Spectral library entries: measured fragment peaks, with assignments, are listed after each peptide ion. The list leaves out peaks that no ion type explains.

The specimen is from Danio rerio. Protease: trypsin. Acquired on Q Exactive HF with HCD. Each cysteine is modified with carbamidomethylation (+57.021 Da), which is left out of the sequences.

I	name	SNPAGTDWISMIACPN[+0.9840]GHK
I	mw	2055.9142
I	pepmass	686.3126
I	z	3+
   ProductMz    Abundance          ion
     110.072          158       imm(H)
     129.103          447      y1-H2O+
     130.087          140      y1-NH3+
     133.044          184  imm(C(cam))
     147.113          265          y1+
     159.092          190       imm(W)
     185.056          271      b2-NH3+
     202.083          837          b2+
     284.171          147          y2+
     341.194          207          y3+
     442.194          468 internal-PAGTD
     456.220          207          y4+
     553.275          946          y5+
     628.274          381 internal-PAGTDW
     713.304          364          y6+
     784.344          999          y7+
     897.432          476          y8+
     928.429          280        y17++
    1028.472          227          y9+
    1115.501          867         y10+
    1228.589          219         y11+
Confidence: firm, 99%

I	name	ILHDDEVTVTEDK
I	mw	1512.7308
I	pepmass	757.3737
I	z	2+
   ProductMz    Abundance          ion
     110.072          336       imm(H)
     129.102          208      y1-H2O+
     147.113          124          y1+
     199.180          107          a2+
     262.140          103          y2+
     364.232          131          b3+
     492.233          148          y4+
     644.291          999        y11++
     692.352          146          y6+
     923.437          131          b8+
    1035.477          140          y9+
    1150.507          335         y10+
    1287.580          129         y11+
Confidence: firm, 99%